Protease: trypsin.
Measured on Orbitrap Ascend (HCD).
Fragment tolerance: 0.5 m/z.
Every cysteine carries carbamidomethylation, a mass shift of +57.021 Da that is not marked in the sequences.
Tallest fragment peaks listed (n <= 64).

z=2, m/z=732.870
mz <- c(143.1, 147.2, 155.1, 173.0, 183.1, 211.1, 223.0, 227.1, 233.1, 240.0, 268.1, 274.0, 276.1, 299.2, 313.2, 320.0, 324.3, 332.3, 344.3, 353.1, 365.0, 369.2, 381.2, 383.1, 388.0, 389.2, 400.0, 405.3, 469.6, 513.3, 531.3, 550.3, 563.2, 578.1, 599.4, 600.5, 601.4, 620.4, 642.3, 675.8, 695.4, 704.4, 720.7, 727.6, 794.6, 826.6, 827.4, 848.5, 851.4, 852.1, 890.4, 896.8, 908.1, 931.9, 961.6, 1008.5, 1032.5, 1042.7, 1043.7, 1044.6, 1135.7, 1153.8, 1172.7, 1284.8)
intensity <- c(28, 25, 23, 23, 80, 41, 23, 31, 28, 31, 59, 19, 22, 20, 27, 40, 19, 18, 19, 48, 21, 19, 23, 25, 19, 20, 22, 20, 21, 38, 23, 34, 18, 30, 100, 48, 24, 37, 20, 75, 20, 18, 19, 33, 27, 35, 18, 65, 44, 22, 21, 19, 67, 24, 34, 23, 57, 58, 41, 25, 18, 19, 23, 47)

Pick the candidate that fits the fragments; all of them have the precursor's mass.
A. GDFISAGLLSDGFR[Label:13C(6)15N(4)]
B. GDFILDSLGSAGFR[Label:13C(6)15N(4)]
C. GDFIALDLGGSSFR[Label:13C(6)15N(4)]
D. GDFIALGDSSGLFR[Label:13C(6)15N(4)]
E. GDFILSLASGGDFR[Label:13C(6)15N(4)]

It's C: GDFIALDLGGSSFR[Label:13C(6)15N(4)]. The counts of b and y ions that match are 7 for A, 6 for B, 9 for C, 7 for D and 6 for E.

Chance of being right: 0.99
Peak identities:
b_2-H2O+ 155.1
b_2+ 173.0
b_3+ 320.0
y_2+ 332.3
a_4+ 405.3
y_5+ 563.2
b_6-H2O+ 599.4
b_6-H2O+ 13C 600.5
y_6+ 620.4
y_13-H2O++ 695.4
y_13++ or a_7+ 704.4
y_8+ 848.5
y_9+ 961.6
y_10+ 1032.5